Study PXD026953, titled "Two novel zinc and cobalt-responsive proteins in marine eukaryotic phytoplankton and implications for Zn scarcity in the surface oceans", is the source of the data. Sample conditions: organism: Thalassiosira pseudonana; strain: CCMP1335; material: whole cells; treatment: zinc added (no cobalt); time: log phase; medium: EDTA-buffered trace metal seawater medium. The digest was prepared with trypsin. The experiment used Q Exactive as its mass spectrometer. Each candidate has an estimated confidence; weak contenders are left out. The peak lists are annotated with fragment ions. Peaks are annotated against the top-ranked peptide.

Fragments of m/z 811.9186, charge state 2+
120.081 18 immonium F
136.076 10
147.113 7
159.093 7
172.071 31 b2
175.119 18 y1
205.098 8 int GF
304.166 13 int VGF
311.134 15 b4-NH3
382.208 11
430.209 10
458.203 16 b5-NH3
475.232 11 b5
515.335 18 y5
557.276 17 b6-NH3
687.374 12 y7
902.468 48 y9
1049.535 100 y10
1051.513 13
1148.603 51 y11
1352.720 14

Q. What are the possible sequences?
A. GNVGFVFTNGDLGAVR (0.99)

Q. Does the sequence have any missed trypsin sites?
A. Zero.

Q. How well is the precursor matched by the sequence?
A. From the calculated m/z, 811.9179, an error of +0.9 ppm follows.

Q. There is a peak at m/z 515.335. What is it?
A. The ion at m/z 515.335 is y5, corresponding to the last 5 residues (LGAVR), charge 1+.